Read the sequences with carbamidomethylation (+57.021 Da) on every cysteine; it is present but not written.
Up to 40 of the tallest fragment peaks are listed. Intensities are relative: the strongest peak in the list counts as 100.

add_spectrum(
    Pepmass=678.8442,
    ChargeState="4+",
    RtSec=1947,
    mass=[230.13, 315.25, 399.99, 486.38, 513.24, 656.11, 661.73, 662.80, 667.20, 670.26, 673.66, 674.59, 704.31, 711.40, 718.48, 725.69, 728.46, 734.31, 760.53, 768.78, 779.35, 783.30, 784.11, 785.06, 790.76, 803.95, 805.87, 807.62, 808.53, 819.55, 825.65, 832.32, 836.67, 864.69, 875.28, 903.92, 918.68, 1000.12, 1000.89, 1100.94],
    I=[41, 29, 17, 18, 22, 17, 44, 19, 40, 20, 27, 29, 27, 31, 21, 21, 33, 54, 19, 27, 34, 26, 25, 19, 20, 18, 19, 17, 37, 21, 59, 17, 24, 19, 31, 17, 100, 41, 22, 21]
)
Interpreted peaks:
- y17^2, 918.68
- y15^2, 825.65
- y20^3, 734.31
- y18^2, 1000.12
- b3, 230.13
- y18^3, 667.20
- y7, 808.53
- y13^2, 711.40
- y16^2, 875.28
- parent-18^4, 674.59
- a4, 315.25
- y14^2, 768.78
- b6, 513.24
- y20^2, 1100.94
- b24^3, 803.95
- y4-17, 486.38
Best candidate: N[+0.9840]GGLGLSNYSVNNVSAKDLSAFAKER, probability 85% / another sequence or form, probability 15%
Formula: C116H186N34O41
Calculated mass: 2711.3515 Da
Precursor error: -1.4 ppm
Bond coverage: 10 of 25
Source protein: Peptidase_M16 domain-containing protein (ucr-2.1, G5EDD1)
Neutral mass: 2711.348 Da
Order not shown by the fragments: N1-G3, L4-L6, S7-N8, V14-L19, S20-K24, E25-R26

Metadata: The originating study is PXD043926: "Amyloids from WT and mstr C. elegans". The sample is from Caenorhabditis elegans. Young adult worms homogenized in NP-40 lysis buffer, Benzonase-treated; insoluble pellet washed, amyloids recovered in water washes and salted out with 200 mM NaCl; trypsin and chymotrypsin digestion; Orbitrap Fusion Lumos LC-MS/MS. Sample details: strain: N2; genotype: wild type; material: whole worms; time: young adult; extract: amyloid enrichment (water-recovered, NaCl-precipitated insoluble fraction). Digestion protease: trypsin. MS2 spectra: HCD, acquired on Orbitrap Fusion Lumos. Fragment masses are of low resolution, good to about 0.5 m/z.